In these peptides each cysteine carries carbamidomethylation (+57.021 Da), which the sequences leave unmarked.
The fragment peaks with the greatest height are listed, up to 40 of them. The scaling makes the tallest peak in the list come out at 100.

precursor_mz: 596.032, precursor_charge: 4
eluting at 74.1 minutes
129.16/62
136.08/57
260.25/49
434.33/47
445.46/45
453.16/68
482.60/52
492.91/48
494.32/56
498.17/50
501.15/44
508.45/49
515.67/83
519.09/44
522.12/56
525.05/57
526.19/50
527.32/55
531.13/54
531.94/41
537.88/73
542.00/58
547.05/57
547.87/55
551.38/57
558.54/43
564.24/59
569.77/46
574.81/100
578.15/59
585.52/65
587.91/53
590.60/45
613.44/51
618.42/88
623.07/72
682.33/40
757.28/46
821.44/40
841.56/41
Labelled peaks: y(2) (260.25), y(4) (494.32), y(6) (682.33), y(13)^3 (531.13)
Peptide call: VKSM(+15.99)VDDIY(+79.97)NHETASTPHIK, probability 30%; or VKS(+79.97)M(+15.99)VDDIYNHETASTPHIK, probability 30%; or VKSM(+15.99)VDDIYNHET(+79.97)ASTPHIK, probability 15%; or VKSM(+15.99)VDDIYNHETAST(+79.97)PHIK, probability 10%
From protein: Uncharacterized protein YGR237C (YGR237C, P50089); Location: 665-684; Precursor neutral mass: 2380.099 Da

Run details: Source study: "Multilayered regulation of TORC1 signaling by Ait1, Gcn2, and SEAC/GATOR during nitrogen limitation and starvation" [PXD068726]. The origin of the sample is Saccharomyces cerevisiae. Proteolysis was carried out with trypsin. Measurements were performed with Orbitrap Fusion Lumos as the instrument. The fragment scans are low resolution (about ±0.5 m/z).